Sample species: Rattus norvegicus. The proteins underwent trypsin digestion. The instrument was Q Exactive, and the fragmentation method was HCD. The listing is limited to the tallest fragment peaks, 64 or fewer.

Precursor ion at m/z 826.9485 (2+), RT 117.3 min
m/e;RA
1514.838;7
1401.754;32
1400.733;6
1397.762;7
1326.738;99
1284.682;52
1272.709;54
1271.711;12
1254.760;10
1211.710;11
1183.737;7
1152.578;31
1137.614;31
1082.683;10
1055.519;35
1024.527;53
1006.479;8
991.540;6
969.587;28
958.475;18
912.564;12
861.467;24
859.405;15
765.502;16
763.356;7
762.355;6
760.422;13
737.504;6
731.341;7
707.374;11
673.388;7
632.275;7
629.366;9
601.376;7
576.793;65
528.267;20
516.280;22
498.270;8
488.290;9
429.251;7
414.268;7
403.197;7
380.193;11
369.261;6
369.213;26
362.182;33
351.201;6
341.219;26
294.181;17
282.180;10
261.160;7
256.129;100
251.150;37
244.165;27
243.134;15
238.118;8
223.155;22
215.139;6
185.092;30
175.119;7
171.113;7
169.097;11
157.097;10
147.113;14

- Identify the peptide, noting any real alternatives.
  SPAIFIYTSGTTGLPK (firm, 99%)

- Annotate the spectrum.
  147.11  y1 +K
244.17  y2 +P
414.27  y4 +GL
673.39  y7 +GTT
760.42  y8 +S
861.47  y9 +T
1024.53  y10 +Y
1137.61  y11 +I
1284.68  y12 +F
1397.76  y13 +I
185.09  b2 +SP
256.13  b3 +A
369.21  b4 +I
516.28  b5 +F
629.37  b6 +I
238.12  b3-18
351.20  b4-18
498.27  b5-18
157.10  a2
341.22  a4
488.29  a5
282.18  int. PAI
429.25  int. PAIF

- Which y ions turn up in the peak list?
  y1, y2, y4, y7, y8, y9, y10, y11, y12 and y13.

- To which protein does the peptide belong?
  Long-chain fatty acid transport protein 5 (Slc27a5, Q9ES38), residues 288 to 303.